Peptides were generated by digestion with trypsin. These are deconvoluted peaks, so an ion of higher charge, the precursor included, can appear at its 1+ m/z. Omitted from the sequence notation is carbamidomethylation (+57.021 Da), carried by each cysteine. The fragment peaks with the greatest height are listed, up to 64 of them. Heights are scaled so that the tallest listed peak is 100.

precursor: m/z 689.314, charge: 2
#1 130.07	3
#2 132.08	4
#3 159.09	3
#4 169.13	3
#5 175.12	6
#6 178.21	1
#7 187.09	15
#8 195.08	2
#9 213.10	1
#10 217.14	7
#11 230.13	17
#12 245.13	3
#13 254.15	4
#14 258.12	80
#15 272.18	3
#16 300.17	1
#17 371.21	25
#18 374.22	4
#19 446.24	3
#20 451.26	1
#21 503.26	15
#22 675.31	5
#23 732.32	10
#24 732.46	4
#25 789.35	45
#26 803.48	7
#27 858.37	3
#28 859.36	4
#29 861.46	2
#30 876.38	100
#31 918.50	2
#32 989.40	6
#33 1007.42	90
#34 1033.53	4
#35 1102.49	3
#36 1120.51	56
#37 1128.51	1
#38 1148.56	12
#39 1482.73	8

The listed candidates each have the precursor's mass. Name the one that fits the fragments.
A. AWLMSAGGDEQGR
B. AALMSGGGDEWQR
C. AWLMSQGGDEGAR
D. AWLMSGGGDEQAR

AWLMSGGGDEQAR, choice D.

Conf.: very high
Assigned peaks: 175.12 (y1), 374.22 (y3), 503.26 (y4), 675.31 (y6), 789.35 (y8), 876.38 (y9), 1007.42 (y10), 1120.51 (y11), 258.12 (b2), 371.21 (b3), 858.37 (y9-H2O), 859.36 (y9-NH3), 989.40 (y10-H2O), 1102.49 (y11-H2O), 230.13 (a2), 217.14 (int(LM-CO)), 245.13 (int(LM)), 272.18 (int(WL-CO)), 300.17 (int(WL)), 159.09 (imm(W))